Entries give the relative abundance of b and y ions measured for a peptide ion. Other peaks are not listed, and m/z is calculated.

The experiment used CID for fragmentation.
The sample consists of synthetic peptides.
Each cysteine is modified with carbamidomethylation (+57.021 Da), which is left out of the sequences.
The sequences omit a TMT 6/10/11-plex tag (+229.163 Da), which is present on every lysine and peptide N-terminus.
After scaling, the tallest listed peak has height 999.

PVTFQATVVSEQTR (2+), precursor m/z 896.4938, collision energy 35
276.167	20	y2
327.223	50	b1
404.225	240	y3
426.291	529	b2
527.339	599	b3
533.268	80	y4
559.794	10	y10(2+)
620.300	370	y5
674.407	380	b4
683.852	10	y12(2+)
719.368	390	y6
802.466	779	b5
818.437	340	y7
873.503	569	b6
919.484	509	y8
974.551	470	b7
990.521	819	y9
1073.619	370	b8
1118.580	759	y10
1172.688	659	b9
1259.720	150	b10
1265.648	769	y11
1366.696	999	y12
1388.762	160	b11
1465.765	180	y13
1516.821	80	b12
1617.869	160	b13

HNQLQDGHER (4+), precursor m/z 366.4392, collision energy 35
166.752	10	y4(3+)
175.119	90	y1
184.118	30	b1(2+)
205.094	10	y5(3+)
221.114	130	y3(2+)
241.140	130	b2(2+)
247.781	50	y6(3+)
249.625	999	y4(2+)
285.475	20	y7(3+)
304.162	240	y2
305.169	430	b3(2+)
307.138	60	y5(2+)
361.711	80	b4(2+)
367.229	10	b1
371.167	30	y6(2+)
387.198	10	b8(3+)
425.740	70	b5(2+)
427.709	370	y7(2+)
430.213	30	b9(3+)
441.220	60	y3
481.272	40	b2
483.254	849	b6(2+)
491.739	30	y8(2+)
498.242	40	y4
511.764	50	b7(2+)
548.760	30	y9(2+)
609.331	30	b3
613.269	60	y5
722.415	30	b4

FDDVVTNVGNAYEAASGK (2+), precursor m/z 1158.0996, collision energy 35
376.276	60	y1
377.239	70	b1
433.297	110	y2
492.266	340	b2
520.329	230	y3
591.366	180	y4
607.292	999	b3
662.403	270	y5
705.365	20	y12(2+)
706.361	410	b4
755.889	20	y13(2+)
791.446	160	y6
805.429	509	b5
906.477	120	b6
954.509	240	y7
1020.520	280	b7
1025.547	170	y8
1119.588	589	b8
1139.589	160	y9
1176.610	80	b9
1196.611	719	y10
1290.653	100	b10
1295.679	210	y11
1361.690	150	b11
1409.722	220	y12
1510.770	519	y13
1524.753	80	b12
1609.838	270	y14
1653.796	150	b13
1708.907	370	y15
1724.833	110	b14
1795.870	90	b15
1823.934	210	y16
1882.902	50	b16
1938.961	30	y17
1939.923	80	b17

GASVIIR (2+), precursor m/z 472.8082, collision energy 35
175.119	320	y1
287.192	40	b1
288.203	30	y2
358.229	50	b2
401.287	30	y3
445.261	90	b3
500.355	30	y4
544.329	509	b4
587.388	70	y5
657.413	999	b5
658.425	340	y6
770.497	410	b6

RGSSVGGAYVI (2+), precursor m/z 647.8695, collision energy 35
231.170	20	y2
415.738	20	b7(2+)
443.293	20	b2
451.256	160	b8(2+)
532.788	999	b9(2+)
582.322	869	b10(2+)
617.357	10	b4
716.425	20	b5
773.447	10	b6
830.468	10	b7
901.505	90	b8
1064.569	140	b9
1163.637	10	b10